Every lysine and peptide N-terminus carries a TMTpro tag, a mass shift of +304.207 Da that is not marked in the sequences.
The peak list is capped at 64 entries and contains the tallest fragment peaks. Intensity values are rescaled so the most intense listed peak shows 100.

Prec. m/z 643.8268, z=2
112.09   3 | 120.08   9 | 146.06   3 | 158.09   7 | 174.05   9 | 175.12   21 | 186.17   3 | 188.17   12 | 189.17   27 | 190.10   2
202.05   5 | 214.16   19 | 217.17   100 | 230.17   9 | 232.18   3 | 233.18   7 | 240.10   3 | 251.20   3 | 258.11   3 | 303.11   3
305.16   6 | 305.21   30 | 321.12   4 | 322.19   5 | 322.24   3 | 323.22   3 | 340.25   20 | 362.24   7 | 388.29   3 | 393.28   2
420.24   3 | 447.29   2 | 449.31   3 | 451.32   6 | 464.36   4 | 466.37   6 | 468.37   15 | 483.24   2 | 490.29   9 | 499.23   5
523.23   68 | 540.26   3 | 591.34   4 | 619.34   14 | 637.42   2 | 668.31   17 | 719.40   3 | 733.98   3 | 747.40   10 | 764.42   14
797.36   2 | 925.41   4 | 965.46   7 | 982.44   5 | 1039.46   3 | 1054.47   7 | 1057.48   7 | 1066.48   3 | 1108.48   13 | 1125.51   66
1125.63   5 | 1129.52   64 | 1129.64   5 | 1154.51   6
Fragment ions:
175.12	y1 +R
322.19	y2 +F
540.26	y3 +W[+31.9898]
668.31	y4 +Q
797.36	y5 +E
925.41	y6 +Q
362.24	b1 +G
490.29	b2 +Q
619.34	b3 +E
747.40	b4 +Q
965.46	b5 +W[+31.9898]
158.09	y1-NH3
305.16	y2-NH3
523.23	y3-NH3
591.34	a3
719.40	a4
112.09	imm R-NH3
120.08	imm F
305.21	whole tag
Assignment: GQEQW[+31.9898]FR
Assignment confidence: 0.90
Elemental formula: C51[13C]7H84N14[15N]2O17 | Calculated monoisotopic mass: 1285.6376 Da | Share of listed intensity explained: 32% | Bond coverage: 6 of 6 | Observed mass: 1285.639 Da | Residues whose order the peaks leave open: none

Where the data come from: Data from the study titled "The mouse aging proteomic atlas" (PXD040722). organism=Mus musculus. The digestion used trypsin. The experiment used Orbitrap Fusion Lumos as its mass spectrometer.